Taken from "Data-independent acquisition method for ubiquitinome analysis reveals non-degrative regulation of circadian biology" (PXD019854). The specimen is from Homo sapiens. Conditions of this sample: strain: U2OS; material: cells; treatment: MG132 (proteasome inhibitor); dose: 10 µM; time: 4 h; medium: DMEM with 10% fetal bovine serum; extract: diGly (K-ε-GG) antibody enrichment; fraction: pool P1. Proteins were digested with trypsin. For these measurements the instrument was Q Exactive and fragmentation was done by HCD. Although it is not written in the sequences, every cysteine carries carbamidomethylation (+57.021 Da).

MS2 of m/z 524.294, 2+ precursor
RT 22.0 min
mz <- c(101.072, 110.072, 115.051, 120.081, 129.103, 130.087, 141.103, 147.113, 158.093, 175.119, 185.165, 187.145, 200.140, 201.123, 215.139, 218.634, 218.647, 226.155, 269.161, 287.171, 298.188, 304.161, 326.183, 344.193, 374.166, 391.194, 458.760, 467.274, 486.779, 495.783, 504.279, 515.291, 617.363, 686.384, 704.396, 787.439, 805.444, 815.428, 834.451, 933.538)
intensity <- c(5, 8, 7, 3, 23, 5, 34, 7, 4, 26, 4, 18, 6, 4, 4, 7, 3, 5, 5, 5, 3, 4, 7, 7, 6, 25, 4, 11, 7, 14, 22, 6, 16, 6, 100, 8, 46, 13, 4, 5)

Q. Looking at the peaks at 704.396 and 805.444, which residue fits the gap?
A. The observed gap, 101.048, agrees with the residue mass of threonine (T), 101.048.

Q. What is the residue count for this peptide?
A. Residues: 8.

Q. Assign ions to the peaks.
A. 175.119 is y1 | 304.161 is y2 | 391.194 is y3 | 504.279 is y4 | 617.363 is y5 | 704.396 is y6 | 805.444 is y7 | 344.193 is b2 | 158.093 is y1-NH3 | 374.166 is y3-NH3 | 686.384 is y6-H2O | 787.439 is y7-H2O | 326.183 is b2-H2O | 515.291 is p-H2O^2+ | 201.123 is internal SL

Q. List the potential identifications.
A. K(+114.04)TSLLSER
Probability: 0.99

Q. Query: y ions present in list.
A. y1, y2, y3, y4, y5, y6 and y7.